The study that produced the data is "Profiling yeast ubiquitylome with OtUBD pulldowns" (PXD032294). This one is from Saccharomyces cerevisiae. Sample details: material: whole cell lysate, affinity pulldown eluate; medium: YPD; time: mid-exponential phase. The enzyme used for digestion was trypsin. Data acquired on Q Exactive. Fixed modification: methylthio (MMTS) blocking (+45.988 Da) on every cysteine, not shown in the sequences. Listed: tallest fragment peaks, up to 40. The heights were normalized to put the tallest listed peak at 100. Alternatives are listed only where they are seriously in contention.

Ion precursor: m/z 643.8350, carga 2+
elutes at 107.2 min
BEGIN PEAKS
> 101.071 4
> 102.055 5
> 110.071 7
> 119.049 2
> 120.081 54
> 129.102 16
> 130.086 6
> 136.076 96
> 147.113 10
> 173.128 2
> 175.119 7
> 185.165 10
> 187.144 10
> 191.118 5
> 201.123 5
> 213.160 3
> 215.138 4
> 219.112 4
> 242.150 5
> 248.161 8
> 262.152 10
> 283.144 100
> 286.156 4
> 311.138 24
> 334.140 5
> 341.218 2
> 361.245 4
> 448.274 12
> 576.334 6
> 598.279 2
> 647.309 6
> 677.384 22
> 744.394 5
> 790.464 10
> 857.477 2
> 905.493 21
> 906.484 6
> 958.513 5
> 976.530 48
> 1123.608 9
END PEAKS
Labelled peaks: y1 147.113, y2 248.161, y3 361.245, y4 448.274, y5 576.334, y6 677.384, y7 790.464, y8 905.493, y9 976.530, y10 1123.608, b2 311.138, y1-H2O 129.102, y1-NH3 130.086, y9-H2O 958.513, a2 283.144, int(SI-CO) 173.128, int(LT-CO) 187.144, int(FA-CO) 191.118, int(SI) 201.123, int(LT) 215.138, int(FA) 219.112, int(FAD) 334.140, immonium Q 101.071, immonium F 120.081, immonium Y 136.076
Suggested sequence: YFADLTQSITK
Posterior probability: 99%
Runners-up: none found
Molecular formula: C59H91N13O19
Error: +0.0 ppm
Intensity explained: 87%
Bonds covered: 10 of 10
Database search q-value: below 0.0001
Protein: 5'-deoxynucleotidase YBR242W (YBR242W, P38331)
Observed mass: 1285.655 Da